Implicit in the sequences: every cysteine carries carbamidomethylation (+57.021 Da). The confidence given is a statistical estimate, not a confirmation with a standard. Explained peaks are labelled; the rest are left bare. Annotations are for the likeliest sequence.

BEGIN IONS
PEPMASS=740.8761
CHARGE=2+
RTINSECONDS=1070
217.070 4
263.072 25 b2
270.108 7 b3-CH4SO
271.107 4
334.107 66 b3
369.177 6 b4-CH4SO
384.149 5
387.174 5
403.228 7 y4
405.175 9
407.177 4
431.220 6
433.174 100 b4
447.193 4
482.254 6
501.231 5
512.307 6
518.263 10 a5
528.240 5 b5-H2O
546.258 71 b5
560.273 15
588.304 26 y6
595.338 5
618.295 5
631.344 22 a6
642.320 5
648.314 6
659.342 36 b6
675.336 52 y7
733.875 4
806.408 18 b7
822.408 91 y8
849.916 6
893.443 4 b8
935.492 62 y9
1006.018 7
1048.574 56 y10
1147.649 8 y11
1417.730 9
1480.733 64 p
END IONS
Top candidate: M(ox)DAVLLFSGQGAQK
Probability correct: 99%
Elemental formula: C64H105N17O21S
Precursor error: -1.0 ppm
Share of listed intensity explained: 86%
Backbone bonds with an ion: 8 of 13
Source protein: Malonyl CoA-acyl carrier protein transacylase (Amuc_1507, B2UL55)
Protein positions: 1-14
Organism: Akkermansia muciniphila
Precursor neutral mass: 1479.738 Da
Residues whose order the peaks leave open: M1-D2, G9-Q10, G11-K14

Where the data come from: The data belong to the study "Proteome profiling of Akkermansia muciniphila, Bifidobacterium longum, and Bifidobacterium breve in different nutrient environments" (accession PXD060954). Sample species: Akkermansia muciniphila ATCC BAA-835. The sample: strain: ATCC BAA-835; treatment: monoculture; medium: BHI base medium; material: cell pellet; time: 24 h. enzyme=trypsin. Data were collected on timsTOF Pro.